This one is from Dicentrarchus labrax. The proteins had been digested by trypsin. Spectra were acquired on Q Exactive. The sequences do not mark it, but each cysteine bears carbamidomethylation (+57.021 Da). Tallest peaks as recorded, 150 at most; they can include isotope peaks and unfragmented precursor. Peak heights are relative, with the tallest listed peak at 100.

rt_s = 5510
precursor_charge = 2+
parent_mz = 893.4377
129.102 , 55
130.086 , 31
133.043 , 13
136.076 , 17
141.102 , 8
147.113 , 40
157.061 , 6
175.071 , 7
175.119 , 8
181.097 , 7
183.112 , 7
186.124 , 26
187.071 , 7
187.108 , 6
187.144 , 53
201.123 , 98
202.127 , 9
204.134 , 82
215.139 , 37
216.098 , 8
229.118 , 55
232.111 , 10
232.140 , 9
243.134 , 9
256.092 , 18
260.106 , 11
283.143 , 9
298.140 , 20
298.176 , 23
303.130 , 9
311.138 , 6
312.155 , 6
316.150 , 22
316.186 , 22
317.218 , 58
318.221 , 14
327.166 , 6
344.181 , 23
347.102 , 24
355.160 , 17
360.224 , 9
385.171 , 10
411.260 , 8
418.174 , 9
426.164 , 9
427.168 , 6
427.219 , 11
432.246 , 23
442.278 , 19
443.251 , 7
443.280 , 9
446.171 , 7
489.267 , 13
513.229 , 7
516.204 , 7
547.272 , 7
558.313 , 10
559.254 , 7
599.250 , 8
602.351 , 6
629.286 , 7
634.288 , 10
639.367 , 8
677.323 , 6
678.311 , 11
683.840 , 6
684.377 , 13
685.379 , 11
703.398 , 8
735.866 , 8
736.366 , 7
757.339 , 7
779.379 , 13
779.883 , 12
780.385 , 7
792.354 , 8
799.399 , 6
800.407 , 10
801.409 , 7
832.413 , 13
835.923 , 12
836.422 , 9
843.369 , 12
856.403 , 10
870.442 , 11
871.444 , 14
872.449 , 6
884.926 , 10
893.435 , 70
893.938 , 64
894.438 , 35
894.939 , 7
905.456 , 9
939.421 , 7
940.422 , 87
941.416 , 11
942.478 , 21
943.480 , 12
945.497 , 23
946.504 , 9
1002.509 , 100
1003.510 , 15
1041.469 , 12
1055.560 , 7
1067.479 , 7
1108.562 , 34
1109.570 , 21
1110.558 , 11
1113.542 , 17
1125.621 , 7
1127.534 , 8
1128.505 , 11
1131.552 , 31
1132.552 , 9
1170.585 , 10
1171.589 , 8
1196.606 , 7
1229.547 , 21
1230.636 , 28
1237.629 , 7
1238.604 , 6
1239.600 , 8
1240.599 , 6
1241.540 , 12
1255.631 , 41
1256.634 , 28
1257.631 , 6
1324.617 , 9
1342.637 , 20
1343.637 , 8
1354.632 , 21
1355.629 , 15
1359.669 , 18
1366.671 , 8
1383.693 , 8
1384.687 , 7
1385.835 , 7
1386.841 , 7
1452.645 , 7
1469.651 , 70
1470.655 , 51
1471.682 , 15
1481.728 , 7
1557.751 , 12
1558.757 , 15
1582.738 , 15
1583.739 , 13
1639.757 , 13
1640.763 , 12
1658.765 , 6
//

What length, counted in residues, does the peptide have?
15 residues.

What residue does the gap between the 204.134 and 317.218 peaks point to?
gap=113.084; residue=leucine or isoleucine (L/I); residue mass=113.084

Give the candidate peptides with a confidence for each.
  DLSSQFYLREDDLGK (99%)

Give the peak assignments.
129.102  y1-H2O
130.086  y1-NH3
136.076  imm Y
147.113  y1
157.061  internal SS-H2O
175.071  internal SS
186.124  y2-H2O
187.108  y2-NH3
201.123  a2
202.127  a2 13C
204.134  y2
216.098  internal SQ
229.118  b2
283.143  internal FY-CO
298.140  b3-H2O
303.130  internal SSQ
311.138  internal FY
316.150  b3
317.218  y3
318.221  y3 13C
385.171  b4-H2O
432.246  y4
513.229  b5-H2O
516.204  internal REDD
547.272  y5
678.311  b6
683.840  y11-NH3++
735.866  y12++
736.366  y12++ 13C
779.379  y13++
779.883  y13++ 13C
780.385  y13++ 13C2
832.413  y7
835.923  y14++
836.422  y14++ 13C
884.926  precursor-NH3++
893.435  precursor++
893.938  precursor++ 13C
894.438  precursor++ 13C2
894.939  precursor++ 13C3
945.497  y8
946.504  y8 13C
1108.562  y9
1109.570  y9 13C
1110.558  b9
1237.629  y10-H2O
1238.604  y10-NH3
1239.600  b10
1240.599  b10 13C
1255.631  y10
1256.634  y10 13C
1257.631  y10 13C2
1354.632  b11
1355.629  b11 13C
1366.671  y11-NH3
1383.693  y11
1384.687  y11 13C
1469.651  b12
1470.655  b12 13C
1557.751  y13
1558.757  y13 13C
1582.738  b13
1583.739  b13 13C
1639.757  b14
1640.763  b14 13C

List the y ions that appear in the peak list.
y1, y2, y3, y4, y5, y7, y8, y9, y10, y11, y12, y13 and y14.

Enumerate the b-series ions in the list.
b2, b3, b6, b9, b10, b11, b12, b13 and b14.

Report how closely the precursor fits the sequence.
The m/z should be 893.4363 in theory, so the error is +1.5 ppm.